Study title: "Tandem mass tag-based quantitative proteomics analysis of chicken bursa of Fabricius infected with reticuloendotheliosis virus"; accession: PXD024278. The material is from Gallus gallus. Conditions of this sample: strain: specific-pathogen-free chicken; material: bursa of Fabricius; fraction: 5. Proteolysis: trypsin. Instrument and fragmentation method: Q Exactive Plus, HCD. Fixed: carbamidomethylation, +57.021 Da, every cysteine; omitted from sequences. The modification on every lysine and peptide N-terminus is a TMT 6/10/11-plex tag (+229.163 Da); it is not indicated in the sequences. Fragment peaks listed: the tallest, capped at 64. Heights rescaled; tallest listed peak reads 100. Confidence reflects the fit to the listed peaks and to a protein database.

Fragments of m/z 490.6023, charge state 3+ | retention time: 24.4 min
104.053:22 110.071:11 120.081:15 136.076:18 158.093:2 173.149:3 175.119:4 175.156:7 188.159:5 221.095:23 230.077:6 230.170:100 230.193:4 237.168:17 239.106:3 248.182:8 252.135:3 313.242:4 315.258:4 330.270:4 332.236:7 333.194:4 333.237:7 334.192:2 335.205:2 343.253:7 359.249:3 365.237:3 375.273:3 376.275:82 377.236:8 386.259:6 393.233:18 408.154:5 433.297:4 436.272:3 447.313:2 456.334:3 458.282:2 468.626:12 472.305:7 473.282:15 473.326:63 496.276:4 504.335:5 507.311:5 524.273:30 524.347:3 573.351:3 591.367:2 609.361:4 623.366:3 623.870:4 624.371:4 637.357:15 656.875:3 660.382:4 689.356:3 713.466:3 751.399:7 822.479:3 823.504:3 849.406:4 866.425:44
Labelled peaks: y1 (376.28), y2 (473.33), y2++ (237.17), b1 (393.23), b2 (524.27), b3 (637.36), b4 (751.40), b5 (866.43), y1-NH3 (359.25), b5-NH3 (849.41), a1 (365.24), a2 (496.28), a3 (609.36), int. ND (230.08), Imm-M (104.05), Imm-Y (136.08), tag ion (230.17)
Match: YMLNDMPK (confidence 99%)
Modified residues: only the fixed ones
Formula: C60[13C]8H110N12[15N]2O17S2
Precursor error: +1.8 ppm
Share of listed intensity explained: 64%
Measured neutral mass: 1468.785 Da
Residues the ladder does not order: none